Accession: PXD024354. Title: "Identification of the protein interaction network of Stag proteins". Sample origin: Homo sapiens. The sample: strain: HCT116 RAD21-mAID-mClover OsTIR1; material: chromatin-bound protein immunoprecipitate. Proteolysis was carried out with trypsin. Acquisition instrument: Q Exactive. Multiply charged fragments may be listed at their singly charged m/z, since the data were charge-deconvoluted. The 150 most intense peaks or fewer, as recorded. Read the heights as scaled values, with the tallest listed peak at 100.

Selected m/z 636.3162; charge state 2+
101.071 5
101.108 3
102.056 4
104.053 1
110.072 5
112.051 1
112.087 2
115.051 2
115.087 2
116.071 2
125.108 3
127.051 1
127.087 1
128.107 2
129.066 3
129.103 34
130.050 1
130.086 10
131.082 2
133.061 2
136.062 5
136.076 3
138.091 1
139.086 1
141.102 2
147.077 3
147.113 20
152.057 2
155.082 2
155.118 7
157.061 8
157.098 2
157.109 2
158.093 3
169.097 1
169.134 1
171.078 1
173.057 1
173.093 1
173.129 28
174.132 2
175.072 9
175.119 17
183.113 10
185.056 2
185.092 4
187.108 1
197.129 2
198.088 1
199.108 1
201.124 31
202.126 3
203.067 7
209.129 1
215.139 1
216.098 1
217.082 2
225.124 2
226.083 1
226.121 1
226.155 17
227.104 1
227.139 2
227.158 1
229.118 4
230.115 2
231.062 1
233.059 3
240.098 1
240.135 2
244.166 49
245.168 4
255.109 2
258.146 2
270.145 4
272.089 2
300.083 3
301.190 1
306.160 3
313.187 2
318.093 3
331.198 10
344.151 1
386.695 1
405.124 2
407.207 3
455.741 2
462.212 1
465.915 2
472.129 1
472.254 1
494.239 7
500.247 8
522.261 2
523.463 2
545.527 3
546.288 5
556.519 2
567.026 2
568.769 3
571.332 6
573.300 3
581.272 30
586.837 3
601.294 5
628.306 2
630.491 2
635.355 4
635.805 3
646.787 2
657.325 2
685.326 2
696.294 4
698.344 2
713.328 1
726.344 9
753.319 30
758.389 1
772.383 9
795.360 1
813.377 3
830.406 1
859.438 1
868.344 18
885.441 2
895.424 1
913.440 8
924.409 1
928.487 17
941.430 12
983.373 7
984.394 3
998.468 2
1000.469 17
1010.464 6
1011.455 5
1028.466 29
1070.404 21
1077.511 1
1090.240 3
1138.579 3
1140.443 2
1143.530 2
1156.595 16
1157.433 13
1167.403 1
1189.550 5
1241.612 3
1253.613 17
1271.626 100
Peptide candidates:
- DLDRPESQSPK	99%
Mods: none; Elemental formula: C52H86N16O21
Marked peaks: immonium Q = 101.071, immonium K = 101.108, immonium E = 102.056, immonium R-NH3 = 112.087, y1-H2O = 129.103, y1-NH3 = 130.086, y1 = 147.113, a2 = 201.124, a2 iso1 = 202.126, y2-H2O = 226.155, y2-NH3 = 227.139, y2-H2O iso1 = 227.158, b2 = 229.118, y2 = 244.166, y2 iso1 = 245.168, y3-H2O = 313.187, y3 = 331.198, y7^2 = 386.695, y8-H2O^2 = 455.741, b8-H2O^2 = 462.212, a4 = 472.254, b4 = 500.247, y9^2 = 522.261, y5 = 546.288, y6-H2O = 657.325, a6 = 698.344, b6 = 726.344, y7 = 772.383, b7-H2O = 795.360, b7 = 813.377, a8 = 913.440, b8-NH3 = 924.409, y8 = 928.487, b8 = 941.430, a9 = 1000.469, b9-H2O = 1010.464, b9 = 1028.466, y10-H2O = 1138.579, y10 = 1156.595, precursor = 1271.626